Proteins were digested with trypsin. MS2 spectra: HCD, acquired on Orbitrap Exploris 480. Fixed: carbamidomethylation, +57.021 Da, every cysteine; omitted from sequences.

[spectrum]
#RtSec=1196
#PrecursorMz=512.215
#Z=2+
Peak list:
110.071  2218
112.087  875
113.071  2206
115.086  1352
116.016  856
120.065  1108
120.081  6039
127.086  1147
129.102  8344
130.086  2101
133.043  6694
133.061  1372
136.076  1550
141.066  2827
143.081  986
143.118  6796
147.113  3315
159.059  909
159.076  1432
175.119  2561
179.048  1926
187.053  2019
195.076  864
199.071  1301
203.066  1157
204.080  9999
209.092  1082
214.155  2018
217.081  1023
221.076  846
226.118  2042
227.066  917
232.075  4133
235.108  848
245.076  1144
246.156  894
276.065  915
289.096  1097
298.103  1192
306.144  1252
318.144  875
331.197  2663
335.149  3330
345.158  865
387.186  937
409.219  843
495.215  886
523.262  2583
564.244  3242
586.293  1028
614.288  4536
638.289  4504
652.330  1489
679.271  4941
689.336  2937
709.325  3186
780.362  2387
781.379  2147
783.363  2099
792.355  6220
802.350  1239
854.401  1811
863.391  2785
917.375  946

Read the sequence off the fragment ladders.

Neutral mass 1022.415 Da (precursor m/z 512.215, 2+).

y series from the C-terminal end, starting value H2O + H+ (19.018):
y1 147.113: +128.095 = K
y 564.244: +417.131 = unidentified residues
y 679.271: +115.027 = D
y 792.355: +113.084 = L/I
y 863.391: +71.036 = A
From the final y ion to the full peptide (MH+): 160.03 = C(+57.02)

b ladder, read from the N-terminal end, beginning with a proton (1.007):
b2 232.075: +231.068 = a gap that may be A + C(+57.02) (this step gives no order)
b3 345.158: +113.083 = L/I

Result: CALD<417.131>K, incomplete where a mass is shown. Any L could be I.

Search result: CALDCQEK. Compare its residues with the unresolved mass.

417.131: C[+57.0215]QE, 417.132 by calculation
Total: 1022.416 Da calculated, 1022.415 Da from the precursor.

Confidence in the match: high
Marked peaks: 129.102: y(1)-H2O, 130.086: y(1)-NH3, 133.043: a(1), 147.113: y(1), 204.080: a(2), 232.075: b(2), 345.158: b(3), 387.186: y(3)-NH3, 564.244: y(4), 679.271: y(5), 792.355: y(6), 863.391: y(7)